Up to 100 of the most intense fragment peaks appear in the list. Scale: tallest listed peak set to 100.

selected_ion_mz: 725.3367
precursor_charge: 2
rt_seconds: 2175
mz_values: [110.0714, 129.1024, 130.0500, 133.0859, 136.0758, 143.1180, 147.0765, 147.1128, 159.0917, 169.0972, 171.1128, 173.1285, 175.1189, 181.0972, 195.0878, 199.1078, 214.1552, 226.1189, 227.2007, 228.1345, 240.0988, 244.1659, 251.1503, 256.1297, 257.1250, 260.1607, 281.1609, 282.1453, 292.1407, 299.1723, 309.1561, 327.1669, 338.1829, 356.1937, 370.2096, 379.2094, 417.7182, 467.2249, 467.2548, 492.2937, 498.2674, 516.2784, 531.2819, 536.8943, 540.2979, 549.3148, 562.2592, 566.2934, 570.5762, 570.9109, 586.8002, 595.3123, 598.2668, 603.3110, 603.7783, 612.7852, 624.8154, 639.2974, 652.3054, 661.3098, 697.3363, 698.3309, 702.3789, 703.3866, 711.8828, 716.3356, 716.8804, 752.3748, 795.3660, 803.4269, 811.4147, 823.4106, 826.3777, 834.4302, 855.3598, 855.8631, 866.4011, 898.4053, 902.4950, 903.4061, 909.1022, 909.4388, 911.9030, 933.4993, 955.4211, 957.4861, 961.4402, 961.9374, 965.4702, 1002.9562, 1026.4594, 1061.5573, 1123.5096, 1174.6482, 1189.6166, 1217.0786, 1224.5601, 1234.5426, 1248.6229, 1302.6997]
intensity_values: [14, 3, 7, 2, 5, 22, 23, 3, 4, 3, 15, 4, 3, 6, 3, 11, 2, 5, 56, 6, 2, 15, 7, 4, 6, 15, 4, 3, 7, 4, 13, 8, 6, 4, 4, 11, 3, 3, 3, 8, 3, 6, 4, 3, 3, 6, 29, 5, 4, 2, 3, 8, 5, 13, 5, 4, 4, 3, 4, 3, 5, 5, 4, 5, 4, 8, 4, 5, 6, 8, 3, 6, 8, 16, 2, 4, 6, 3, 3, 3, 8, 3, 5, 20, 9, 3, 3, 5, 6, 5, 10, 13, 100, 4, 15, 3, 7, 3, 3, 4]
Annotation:
| m/z | ion |
|---|---|
| 175.1189 | y1 +R |
| 338.1829 | y2 +Y |
| 467.2249 | y3 +E |
| 598.2668 | y4 +M |
| 697.3363 | y5 +V |
| 826.3777 | y6 +E |
| 955.4211 | y7 +E |
| 1026.4594 | y8 +A |
| 1123.5096 | y9 +P |
| 562.2592 | y9²⁺ |
| 1224.5601 | y10 +T |
| 612.7852 | y10²⁺ |
| 661.3098 | y11²⁺ +P |
| 226.1189 | b3 +AGP |
| 327.1669 | b4 +T |
| 603.7783 | y10-H2O²⁺ |
| 652.3054 | y11-H2O²⁺ |
| 309.1561 | b4-H2O |
| 299.1723 | a4 |
| 716.3356 | p-H2O²⁺ |
| 256.1297 | internal GPT |
| 136.0758 | imm Y |
Best hit: AGPTPAEEVMEYR
Assignment confidence: very strong, 99%
Alternatives: none in contention
Calculated mass: 1448.6606 Da
Matched intensity: 32%
Bonds covered: 11 of 12
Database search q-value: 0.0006
Species: Mus musculus
Neutral mass: 1448.659 Da

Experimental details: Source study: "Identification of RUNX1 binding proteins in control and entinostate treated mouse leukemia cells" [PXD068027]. Taxonomy: Mus musculus. Sample conditions: strain: CM+ leukemia cells (Cbfb+/56M, Mx1-Cre+), mixed C57BL/6;129S background; material: leukemia cells, nuclear lysate; health: acute myeloid leukemia; treatment: vehicle (DMSO); time: 24 h; extract: anti-RUNX1 immunoprecipitation. Enzyme: trypsin. Fragmentation by HCD; spectra measured on Orbitrap Fusion Lumos.